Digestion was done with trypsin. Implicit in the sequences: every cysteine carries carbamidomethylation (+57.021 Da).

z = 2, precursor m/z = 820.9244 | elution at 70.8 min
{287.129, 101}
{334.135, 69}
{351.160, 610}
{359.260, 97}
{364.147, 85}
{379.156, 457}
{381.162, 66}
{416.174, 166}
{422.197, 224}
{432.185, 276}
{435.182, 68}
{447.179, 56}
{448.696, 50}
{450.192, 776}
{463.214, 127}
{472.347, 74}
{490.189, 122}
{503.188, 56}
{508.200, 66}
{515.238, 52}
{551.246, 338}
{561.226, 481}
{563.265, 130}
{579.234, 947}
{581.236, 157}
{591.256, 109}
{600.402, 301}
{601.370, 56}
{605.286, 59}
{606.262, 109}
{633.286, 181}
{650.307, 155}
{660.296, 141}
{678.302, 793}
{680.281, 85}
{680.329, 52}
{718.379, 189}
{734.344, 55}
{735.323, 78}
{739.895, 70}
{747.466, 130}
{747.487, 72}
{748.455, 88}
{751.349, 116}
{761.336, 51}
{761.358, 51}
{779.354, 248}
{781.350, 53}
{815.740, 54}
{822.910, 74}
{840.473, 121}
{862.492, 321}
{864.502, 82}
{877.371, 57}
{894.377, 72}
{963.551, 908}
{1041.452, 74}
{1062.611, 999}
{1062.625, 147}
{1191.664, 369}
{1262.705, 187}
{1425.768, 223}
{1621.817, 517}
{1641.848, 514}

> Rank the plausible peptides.
SGAYAEVTDFGAILVK (very high)

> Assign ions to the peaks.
[(359.260, "y3"), (364.147, "int(YAE)"), (379.156, "b4"), (422.197, "a5"), (432.185, "b5-H2O"), (435.182, "int(AYAE)"), (450.192, "b5"), (463.214, "int(YAEV)"), (472.347, "y4"), (561.226, "b6-H2O"), (579.234, "b6"), (600.402, "y6"), (650.307, "a7"), (660.296, "b7-H2O"), (678.302, "b7"), (739.895, "y14-H2O^2"), (747.466, "y7"), (761.336, "b8-H2O"), (779.354, "b8"), (862.492, "y8"), (894.377, "b9"), (963.551, "y9"), (1041.452, "b10"), (1062.625, "y10"), (1191.664, "y11"), (1262.705, "y12"), (1425.768, "y13")]

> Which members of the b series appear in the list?
b4, b5, b6, b7, b8, b9 and b10.